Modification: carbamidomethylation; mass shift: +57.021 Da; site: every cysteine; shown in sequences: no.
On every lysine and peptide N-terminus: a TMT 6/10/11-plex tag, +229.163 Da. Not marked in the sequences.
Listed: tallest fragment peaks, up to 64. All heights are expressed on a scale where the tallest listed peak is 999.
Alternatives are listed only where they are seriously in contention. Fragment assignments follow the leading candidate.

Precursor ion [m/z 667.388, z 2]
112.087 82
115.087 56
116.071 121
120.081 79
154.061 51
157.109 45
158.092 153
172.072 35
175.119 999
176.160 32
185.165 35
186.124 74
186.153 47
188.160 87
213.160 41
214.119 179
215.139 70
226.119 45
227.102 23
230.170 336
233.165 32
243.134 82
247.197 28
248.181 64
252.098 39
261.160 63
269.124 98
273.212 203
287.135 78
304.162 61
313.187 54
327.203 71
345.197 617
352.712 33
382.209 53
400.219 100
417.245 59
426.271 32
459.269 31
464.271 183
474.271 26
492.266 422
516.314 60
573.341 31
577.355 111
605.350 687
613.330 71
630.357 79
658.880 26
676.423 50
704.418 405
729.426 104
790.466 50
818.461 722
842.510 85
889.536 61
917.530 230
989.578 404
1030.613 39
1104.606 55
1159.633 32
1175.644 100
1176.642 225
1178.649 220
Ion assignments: y(1) +R (175.119) | y(2) +E (304.162) | y(3) +L (417.245) | y(4) +V (516.314) | y(5) +N (630.357) | y(6) +V (729.426) | y(7) +L (842.510) | y(8) +F (989.578) | b(1) +D (345.197) | b(2) +F (492.266) | b(3) +L (605.350) | b(4) +V (704.418) | b(5) +N (818.461) | b(6) +V (917.530) | b(7) +L (1030.613) | y(1)-H2O (157.109) | y(1)-NH3 (158.092) | y(2)-NH3 (287.135) | y(3)-NH3 (400.219) | y(5)-NH3 (613.330) | a(2) (464.271) | a(3) (577.355) | a(4) (676.423) | a(5) (790.466) | a(6) (889.536) | p-NH3 2+ (658.880) | internal-LV-CO (185.165) | internal-VN-CO (186.124) | internal-LV (213.160) | internal-VN (214.119) | internal-LE-CO (215.139) | internal-FL-CO (233.165) | internal-LE (243.134) | internal-FL (261.160) | internal-VNV (313.187) | internal-LVN (327.203) | internal-LVNV (426.271) | internal-FLVN (474.271) | immonium R-NH3 (112.087) | immonium F (120.081) | cleaved tag (230.170)
Rank 1: DFLVNVLER [near certain, 99%]
Formula: C58[13C]4H101N14[15N]O17
Protein: Collagen alpha-3(VI) chain (Col6a3, E9PWQ3)
Position in protein: 262-270
Observed mass: 1332.761 Da
Residues whose order the peaks leave open: none

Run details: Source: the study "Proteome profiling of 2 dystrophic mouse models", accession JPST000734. In terms of species, the sample is from Mus musculus. Recorded for this sample: strain: C57BL/6 background; material: tibialis anterior muscle; health: mixed: healthy and Duchenne muscular dystrophy models; time: 80 weeks of age; multiplexed genotypes: wild type, mdx, mdx52 (3 mice each); fraction: IEF fraction 35. The sample was digested using trypsin. Note that the data were acquired on Q Exactive with HCD fragmentation.